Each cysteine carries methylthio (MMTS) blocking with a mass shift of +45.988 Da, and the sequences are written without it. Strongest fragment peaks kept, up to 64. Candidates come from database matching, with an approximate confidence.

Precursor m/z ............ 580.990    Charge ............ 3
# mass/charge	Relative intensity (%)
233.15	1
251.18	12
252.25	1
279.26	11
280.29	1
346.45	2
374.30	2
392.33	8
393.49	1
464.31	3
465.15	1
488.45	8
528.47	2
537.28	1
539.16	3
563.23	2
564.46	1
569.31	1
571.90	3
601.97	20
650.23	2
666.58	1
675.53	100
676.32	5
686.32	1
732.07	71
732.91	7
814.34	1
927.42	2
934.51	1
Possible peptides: {"DYIFFKPEVQTLLK": "90%"}
PTMs: none
Backbone bonds with an ion: 5 of 13
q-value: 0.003
Source protein: 28S ribosomal protein S22, mitochondrial (BEMITA_LOCUS3825, A0A9P0A5I6)
Order not fixed by the main ion series: D1-Y2, P7-K14
Labelled peaks: y11²⁺ (675.53), y12²⁺ (732.07), y10²⁺ (601.97), a2 (251.18), b2 (279.26), b3 (392.33), y12³⁺ (488.45), b4 (539.16), y8²⁺ (464.31), y9²⁺ (528.47), y8 (927.42), b3 13C (393.49)

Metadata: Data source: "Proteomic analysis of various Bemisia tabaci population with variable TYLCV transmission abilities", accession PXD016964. Species of origin: Bemisia tabaci. Sample conditions: material: whole adult insects; medium: cotton seedlings. Protease: trypsin. Instrument = LTQ Orbitrap Velos. Low-resolution MS/MS; allow 0.5 m/z on fragment masses.